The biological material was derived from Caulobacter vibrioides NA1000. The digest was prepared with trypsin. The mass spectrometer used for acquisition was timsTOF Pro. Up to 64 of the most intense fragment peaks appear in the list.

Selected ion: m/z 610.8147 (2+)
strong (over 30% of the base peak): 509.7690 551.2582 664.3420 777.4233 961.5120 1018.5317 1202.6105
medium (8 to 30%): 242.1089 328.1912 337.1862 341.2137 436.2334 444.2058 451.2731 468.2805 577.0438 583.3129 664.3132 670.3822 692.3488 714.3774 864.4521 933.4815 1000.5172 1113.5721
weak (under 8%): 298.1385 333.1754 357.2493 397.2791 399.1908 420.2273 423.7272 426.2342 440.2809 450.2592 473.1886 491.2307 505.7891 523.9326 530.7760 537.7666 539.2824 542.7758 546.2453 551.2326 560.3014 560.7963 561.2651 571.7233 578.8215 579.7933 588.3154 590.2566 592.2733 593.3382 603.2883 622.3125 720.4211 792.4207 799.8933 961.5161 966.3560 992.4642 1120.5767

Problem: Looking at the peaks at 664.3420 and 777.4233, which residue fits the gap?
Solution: A residue mass of 113.0841, that of leucine or isoleucine (L/I), matches the observed gap of 113.0813.

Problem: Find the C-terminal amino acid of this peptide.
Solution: Arginine (R).

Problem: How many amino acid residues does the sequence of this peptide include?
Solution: Length: 12 residues.

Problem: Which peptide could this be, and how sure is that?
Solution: {"TTGPSLIDGFGR": 0.99}

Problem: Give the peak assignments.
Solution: 242.11 (b3-H2O); 423.73 (y8-H2O^2); 436.23 (y4); 444.21 (b5); 509.77 (y10^2); 539.28 (b6-H2O); 551.26 (y5); 560.30 (y11^2); 583.31 (int PSLIDG); 664.34 (y6); 670.38 (b7); 777.42 (y7); 864.45 (y8); 961.51 (y9); 1000.52 (y10-H2O); 1018.53 (y10)